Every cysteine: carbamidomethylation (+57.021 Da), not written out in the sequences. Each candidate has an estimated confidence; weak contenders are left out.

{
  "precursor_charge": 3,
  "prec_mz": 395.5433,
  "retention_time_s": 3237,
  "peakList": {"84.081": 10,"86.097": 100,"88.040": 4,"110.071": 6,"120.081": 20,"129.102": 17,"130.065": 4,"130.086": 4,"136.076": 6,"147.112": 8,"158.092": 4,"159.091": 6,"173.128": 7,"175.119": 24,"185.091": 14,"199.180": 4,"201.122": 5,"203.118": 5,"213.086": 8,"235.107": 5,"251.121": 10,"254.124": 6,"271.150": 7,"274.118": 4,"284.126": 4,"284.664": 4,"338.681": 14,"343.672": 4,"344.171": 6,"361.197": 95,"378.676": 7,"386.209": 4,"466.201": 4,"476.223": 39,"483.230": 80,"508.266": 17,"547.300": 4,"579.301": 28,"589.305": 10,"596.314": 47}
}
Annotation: 175.119 is y1 +R, 361.197 is y2 +W, 476.223 is y3 +D, 589.305 is y4 +L, 271.150 is b2 +NR, 483.230 is b4 +PD, 596.314 is b5 +L, 158.092 is y1-NH3, 344.171 is y2-NH3, 254.124 is b2-NH3, 466.201 is b4-NH3, 185.091 is PD-CO internal, 213.086 is PD internal, 86.097 is immonium L/I, 88.040 is immonium D, 159.091 is immonium W
Candidates, best first: {"NRPDLLDWR": "very high"}
Mods: none
Molecular formula: C52H81N17O15
Monoisotopic mass: 1183.6098 Da
Precursor error: -1.5 ppm
Explained intensity: 69%
Bond coverage: 6 of 8
Measured neutral mass: 1183.608 Da

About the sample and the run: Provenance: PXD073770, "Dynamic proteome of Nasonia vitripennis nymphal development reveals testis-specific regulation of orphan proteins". Sample source (organism): Nasonia vitripennis. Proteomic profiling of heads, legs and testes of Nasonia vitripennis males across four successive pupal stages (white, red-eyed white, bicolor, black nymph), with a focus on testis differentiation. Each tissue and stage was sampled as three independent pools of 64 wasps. Protease: trypsin. Instrument: Q Exactive HF.